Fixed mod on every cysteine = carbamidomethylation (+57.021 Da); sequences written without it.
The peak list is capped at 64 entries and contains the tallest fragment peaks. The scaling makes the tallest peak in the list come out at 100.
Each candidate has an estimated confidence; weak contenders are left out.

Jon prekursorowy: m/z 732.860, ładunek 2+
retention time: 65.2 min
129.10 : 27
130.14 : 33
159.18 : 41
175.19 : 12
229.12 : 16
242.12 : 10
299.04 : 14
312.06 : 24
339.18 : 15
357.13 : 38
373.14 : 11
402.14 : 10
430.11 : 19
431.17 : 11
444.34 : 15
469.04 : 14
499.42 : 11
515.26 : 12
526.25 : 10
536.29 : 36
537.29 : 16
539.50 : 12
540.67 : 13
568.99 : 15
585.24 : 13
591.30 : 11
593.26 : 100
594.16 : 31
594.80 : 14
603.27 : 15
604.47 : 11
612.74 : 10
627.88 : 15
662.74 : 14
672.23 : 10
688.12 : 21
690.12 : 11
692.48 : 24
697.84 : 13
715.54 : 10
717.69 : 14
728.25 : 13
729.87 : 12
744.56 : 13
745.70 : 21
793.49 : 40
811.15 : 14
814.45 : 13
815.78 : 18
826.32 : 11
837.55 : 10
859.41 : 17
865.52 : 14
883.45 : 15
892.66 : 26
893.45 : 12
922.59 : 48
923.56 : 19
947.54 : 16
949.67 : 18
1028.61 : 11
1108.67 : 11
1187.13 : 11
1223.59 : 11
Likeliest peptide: AGIDWETVGPTYR, probability 0.99
Modified residues: none; Theoretical neutral mass: 1463.7045 Da; Intensity explained: 43%; Bond coverage: 9 of 12; Stretches of unproven order: A1-G2, P10-Y12
Marked peaks:
129.10 b2
159.18 imm(W)
175.19 y1
242.12 b3
339.18 b4-H2O
357.13 b4
515.26 a5
536.29 y4
537.29 y4 M+1
593.26 y5
594.16 y5 M+1
672.23 b6
692.48 y6
793.49 y7
922.59 y8
923.56 y8 M+1
1108.67 y9
1223.59 y10

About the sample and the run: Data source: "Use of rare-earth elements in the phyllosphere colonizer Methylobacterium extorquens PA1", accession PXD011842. Sampled organism(s): Methylorubrum extorquens PA1. Experimental condition: strain: PA1; material: bacterial cells. Digested with trypsin. Peptides were fragmented with HCD and the spectra were recorded on Orbitrap Fusion. Fragment masses are of low resolution, good to about 0.5 m/z.